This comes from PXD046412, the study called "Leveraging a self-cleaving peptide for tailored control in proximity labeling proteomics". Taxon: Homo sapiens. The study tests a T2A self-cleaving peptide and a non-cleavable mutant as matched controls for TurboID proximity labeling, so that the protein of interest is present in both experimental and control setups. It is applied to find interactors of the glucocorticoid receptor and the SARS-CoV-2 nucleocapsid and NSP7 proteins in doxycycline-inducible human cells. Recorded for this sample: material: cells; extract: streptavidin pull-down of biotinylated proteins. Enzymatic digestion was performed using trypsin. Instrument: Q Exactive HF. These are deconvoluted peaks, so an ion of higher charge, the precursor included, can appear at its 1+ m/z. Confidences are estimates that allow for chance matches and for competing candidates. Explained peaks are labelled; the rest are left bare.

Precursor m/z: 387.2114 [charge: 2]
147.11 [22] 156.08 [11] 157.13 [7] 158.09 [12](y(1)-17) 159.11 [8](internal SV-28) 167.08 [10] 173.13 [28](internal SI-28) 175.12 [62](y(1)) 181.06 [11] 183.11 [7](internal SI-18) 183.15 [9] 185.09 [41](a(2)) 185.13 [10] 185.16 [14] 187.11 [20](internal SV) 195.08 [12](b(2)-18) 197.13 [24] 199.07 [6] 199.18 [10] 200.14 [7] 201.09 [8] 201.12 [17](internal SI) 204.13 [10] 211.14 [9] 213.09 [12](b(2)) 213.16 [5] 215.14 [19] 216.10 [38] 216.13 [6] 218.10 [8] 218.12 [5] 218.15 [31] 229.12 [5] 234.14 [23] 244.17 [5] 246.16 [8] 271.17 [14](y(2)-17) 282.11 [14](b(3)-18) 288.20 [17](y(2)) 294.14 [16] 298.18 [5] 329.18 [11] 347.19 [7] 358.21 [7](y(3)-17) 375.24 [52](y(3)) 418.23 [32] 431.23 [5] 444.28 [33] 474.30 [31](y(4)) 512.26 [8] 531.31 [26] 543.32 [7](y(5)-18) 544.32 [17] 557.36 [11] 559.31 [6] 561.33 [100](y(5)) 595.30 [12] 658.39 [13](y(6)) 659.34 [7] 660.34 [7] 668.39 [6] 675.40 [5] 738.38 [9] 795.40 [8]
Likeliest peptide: DPSVSIR (99%)
Mods: none
Molecular formula: C32H56N10O12
Calculated mass: 772.4079 Da
Mass error: +0.4 ppm
Matched intensity: 46%
Protein: Biorientation of chromosomes in cell division protein 1-like 1 (BOD1L1, Q8NFC6)
Protein's organism: Homo sapiens
Stretches of unproven order: none